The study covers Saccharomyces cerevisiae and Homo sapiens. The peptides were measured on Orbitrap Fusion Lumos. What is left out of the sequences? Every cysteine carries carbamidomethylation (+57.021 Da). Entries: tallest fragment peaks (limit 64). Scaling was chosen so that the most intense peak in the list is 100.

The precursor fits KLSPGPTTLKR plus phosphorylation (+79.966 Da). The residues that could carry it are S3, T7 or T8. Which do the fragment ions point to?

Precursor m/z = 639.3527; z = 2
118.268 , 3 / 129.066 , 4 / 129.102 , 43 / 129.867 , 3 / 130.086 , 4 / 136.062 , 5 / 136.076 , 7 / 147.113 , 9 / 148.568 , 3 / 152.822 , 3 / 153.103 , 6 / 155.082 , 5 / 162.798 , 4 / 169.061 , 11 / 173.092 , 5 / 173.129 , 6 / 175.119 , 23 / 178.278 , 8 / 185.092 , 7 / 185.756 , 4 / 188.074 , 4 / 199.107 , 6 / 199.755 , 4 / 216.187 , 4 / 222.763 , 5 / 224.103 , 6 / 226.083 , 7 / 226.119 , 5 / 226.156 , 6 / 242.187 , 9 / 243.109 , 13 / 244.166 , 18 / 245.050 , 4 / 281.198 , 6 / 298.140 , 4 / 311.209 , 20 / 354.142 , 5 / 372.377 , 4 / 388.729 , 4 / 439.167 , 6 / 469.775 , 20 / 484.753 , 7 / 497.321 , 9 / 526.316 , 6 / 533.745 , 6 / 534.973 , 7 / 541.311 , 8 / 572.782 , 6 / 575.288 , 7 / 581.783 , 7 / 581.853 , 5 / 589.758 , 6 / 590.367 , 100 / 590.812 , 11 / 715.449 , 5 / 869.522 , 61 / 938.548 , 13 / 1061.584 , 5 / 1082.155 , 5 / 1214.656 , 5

There is a fit between y6 at 715.449 and y8 at 869.522 and S3, and none between y6 at 715.449 and y8 at 869.522 and T7. Compatible with y6 at 715.449 and y8 at 869.522: S3. Not compatible: T8. The peptide is KLS[Phospho]PGPTTLKR; the site is S3.

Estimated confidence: very high, 99%
Fragment ions: 175.12 y1, 715.45 y6, 869.52 y8, 242.19 b2, 938.55 y9-H3PO4, 469.78 y9-H3PO4²⁺, 526.32 y10-H3PO4²⁺, 311.21 b3-H3PO4, 590.37 precursor-H3PO4²⁺, 155.08 int. PG, 199.11 int. PT